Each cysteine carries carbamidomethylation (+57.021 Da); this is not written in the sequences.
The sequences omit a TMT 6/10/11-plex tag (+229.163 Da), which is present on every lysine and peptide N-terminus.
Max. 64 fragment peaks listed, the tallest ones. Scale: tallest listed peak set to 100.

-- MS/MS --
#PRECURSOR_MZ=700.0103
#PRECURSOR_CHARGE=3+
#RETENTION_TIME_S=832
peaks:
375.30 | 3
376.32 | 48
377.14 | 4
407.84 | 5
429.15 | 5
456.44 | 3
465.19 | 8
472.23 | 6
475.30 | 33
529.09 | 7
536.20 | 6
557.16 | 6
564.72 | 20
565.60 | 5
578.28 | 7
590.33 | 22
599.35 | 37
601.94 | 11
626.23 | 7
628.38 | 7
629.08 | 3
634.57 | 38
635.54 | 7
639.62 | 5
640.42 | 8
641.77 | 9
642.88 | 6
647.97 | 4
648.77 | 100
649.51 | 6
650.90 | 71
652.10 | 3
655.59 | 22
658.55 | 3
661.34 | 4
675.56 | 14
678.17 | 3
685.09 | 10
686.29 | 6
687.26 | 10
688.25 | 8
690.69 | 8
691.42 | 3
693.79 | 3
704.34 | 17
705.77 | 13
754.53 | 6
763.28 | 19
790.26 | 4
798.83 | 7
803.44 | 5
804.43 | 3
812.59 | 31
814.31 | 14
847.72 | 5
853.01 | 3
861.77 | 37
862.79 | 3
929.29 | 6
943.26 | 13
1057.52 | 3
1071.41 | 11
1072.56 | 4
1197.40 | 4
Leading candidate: AQQQEEQGS(+79.97)VNDVK (secure)
Modified residues: phosphorylation on S9 | Elemental formula: C78[13C]8H143N22[15N]2O34P | Matched intensity: 59% | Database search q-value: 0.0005 | Precursor neutral mass: 2097.009 Da
Peaks accounted for: b10-H3PO4++ or b9++ at 648.77, y1 at 376.32, b13++ at 861.77, b9-H3PO4++ at 599.35, y2 at 475.30, b12++ at 812.59, y3 at 590.33, b8++ at 564.72, b12-H3PO4++ at 763.28, y4 at 704.34, b5 at 814.31, b11-H3PO4++ at 705.77, b6 at 943.26, b7 at 1071.41, y4-NH3 at 687.26, y7-H3PO4++ at 465.19, y8++ at 578.28, b3 at 557.16, b7++ at 536.20, b2 at 429.15, y5 at 803.44, b9-H3PO4 at 1197.40, y1 13C at 377.14, b7 13C at 1072.56, y8-H3PO4 at 1057.52

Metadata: The sample was sourced from Homo sapiens. Sample details: strain: HEK293T; material: cells; extract: phosphopeptide enrichment (Fe-NTA); fraction: 2. Digested with trypsin. Instrument: Orbitrap Fusion Lumos (fragmentation by CID). Fragments were measured at unit resolution, so match them within 0.5 m/z.